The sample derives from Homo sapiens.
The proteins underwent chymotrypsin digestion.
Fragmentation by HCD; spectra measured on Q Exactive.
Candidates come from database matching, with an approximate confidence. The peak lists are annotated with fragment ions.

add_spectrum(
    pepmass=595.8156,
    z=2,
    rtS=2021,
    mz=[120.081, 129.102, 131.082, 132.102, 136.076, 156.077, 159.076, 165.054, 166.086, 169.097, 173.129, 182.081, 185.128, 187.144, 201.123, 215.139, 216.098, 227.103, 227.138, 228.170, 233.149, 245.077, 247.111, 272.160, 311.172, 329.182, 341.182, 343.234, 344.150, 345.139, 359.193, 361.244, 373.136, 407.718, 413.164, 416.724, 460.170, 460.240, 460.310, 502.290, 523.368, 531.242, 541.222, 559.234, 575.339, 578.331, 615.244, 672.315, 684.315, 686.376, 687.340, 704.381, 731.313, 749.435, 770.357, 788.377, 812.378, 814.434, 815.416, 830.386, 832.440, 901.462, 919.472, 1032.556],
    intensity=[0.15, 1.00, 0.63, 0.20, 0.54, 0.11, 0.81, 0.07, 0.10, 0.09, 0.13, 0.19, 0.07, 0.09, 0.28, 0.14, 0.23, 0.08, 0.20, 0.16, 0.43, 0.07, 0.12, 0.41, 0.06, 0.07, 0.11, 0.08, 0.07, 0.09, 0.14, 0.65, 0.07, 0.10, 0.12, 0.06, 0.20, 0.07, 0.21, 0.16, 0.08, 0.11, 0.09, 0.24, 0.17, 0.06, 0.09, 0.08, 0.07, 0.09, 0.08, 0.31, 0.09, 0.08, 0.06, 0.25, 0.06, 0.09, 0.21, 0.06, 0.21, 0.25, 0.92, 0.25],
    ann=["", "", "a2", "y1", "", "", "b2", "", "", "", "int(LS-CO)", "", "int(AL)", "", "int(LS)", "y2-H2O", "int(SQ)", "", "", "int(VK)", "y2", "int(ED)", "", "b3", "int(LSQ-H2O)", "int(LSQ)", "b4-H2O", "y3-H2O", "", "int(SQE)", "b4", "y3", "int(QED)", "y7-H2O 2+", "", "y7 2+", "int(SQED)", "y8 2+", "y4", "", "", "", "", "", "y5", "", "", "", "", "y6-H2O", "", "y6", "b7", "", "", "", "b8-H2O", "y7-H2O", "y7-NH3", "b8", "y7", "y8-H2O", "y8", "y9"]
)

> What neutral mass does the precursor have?
M = (m/z − 1.00728) × 2 = 1189.617 Da.

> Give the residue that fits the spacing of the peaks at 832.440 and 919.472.
They sit 87.032 apart, and that matches serine (S) (residue mass 87.032).

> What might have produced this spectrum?
SALSQEDVKTL (confident, 99%)

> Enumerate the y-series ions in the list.
y1, y2, y3, y4, y5, y6, y7, y8 and y9.